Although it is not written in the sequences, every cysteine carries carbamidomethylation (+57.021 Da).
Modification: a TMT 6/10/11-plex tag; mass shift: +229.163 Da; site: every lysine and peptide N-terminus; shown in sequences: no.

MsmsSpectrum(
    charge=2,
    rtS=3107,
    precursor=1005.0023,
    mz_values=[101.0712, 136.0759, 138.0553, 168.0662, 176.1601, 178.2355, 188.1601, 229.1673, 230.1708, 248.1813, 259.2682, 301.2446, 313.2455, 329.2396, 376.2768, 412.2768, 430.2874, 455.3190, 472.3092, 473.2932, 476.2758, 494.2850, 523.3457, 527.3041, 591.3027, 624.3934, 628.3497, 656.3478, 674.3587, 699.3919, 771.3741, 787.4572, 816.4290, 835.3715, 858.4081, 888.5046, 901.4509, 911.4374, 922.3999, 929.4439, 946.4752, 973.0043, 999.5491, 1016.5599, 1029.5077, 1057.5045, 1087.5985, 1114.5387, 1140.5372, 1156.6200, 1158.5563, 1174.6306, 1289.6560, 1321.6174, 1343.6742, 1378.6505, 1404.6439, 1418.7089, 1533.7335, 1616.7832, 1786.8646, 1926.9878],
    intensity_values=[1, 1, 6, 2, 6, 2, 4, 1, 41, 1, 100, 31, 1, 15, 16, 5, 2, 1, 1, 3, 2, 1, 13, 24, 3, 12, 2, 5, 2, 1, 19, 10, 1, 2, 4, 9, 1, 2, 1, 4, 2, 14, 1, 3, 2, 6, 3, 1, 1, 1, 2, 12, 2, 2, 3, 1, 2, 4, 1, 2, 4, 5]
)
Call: VM(+15.99)DEN(+0.98)SAQTYTFK 99%
Calculated mass: 2007.9865 Da; Precursor error: +1.8 ppm; Backbone bonds with an ion: 12 of 12; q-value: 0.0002; Precursor neutral mass: 2007.990 Da
Annotation:
230.1708	whole tag
301.2446	a1
527.3041	b3-64
771.3741	b5-64
376.2768	y1
329.2396	b1
973.0043	precursor-64(2+)
523.3457	y2
624.3934	y3
1174.6306	y8
787.4572	y4
888.5046	y5
1057.5045	b8-64
656.3478	b4-64
412.2768	b2-64
858.4081	b6-64
929.4439	b7-64
1418.7089	y10
1087.5985	y7
1016.5599	y6
591.3027	b3
1158.5563	b9-64
1289.6560	y9
1321.6174	b10-64
476.2758	b2
835.3715	b5
1533.7335	y11
1156.6200	y8-18
136.0759	imm(Y)
101.0712	imm(Q)
922.3999	b6

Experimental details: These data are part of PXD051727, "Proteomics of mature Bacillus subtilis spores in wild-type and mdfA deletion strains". The biological source of the sample is Bacillus subtilis PY79. Sample conditions: strain: PY79; material: mature spores; extract: high pH reversed-phase peptide fraction; fraction: 3. The peptides come from proteins digested with trypsin. The mass spectrometer used for acquisition was Orbitrap Fusion.